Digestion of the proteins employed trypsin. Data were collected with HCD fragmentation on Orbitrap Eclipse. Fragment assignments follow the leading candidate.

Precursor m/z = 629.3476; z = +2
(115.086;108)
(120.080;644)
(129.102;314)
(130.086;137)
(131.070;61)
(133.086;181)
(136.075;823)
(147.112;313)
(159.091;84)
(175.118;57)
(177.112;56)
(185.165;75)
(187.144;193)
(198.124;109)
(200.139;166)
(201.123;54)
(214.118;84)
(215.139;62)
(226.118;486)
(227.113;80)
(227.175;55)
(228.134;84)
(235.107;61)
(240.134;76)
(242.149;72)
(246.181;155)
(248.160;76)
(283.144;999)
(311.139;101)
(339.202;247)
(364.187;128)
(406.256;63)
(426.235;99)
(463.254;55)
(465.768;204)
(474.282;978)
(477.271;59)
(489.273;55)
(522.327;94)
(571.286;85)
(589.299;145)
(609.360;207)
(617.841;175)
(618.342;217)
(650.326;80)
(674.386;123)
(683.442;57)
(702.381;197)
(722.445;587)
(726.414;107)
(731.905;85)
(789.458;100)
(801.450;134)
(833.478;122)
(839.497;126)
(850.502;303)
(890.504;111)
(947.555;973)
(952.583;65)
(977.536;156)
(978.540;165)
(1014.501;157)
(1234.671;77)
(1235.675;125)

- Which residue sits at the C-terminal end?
  K (lysine).

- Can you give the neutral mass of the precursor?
  1256.681 Da, calculated as (m/z − 1.00728) × 2.

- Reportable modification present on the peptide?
  No reportable modification.

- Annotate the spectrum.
  147.112 is y1+, 246.181 is y2+, 522.327 is y4+, 609.360 is y5+, 722.445 is y6+, 850.502 is y7+, 947.555 is y8+, 474.282 is y8++, 311.139 is b2+, 129.102 is y1-H2O+, 130.086 is y1-NH3+, 833.478 is y7-NH3+, 465.768 is y8-NH3++, 283.144 is a2+, 198.124 is internal PQ-CO, 201.123 is internal LS, 226.118 is internal PQ, 339.202 is internal PQL, 364.187 is internal LSY, 426.235 is internal PQLS, 463.254 is internal SYLV, 477.271 is internal LSYL, 589.299 is internal PQLSY, 702.381 is internal PQLSYL, 120.080 is imm F, 136.075 is imm Y

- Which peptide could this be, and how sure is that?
  FYPQLSYLVK - 99%
Probably mixed in: LQKNEILLVNIGSLSTGGRISATK [z=4] - 242.149 is b2+, 248.160 is y2+, 726.414 is b6+, 789.458 is y8+, 839.497 is b7+, 890.504 is y9+, 952.583 is b8+, 977.536 is y10+, 1234.671 is y13+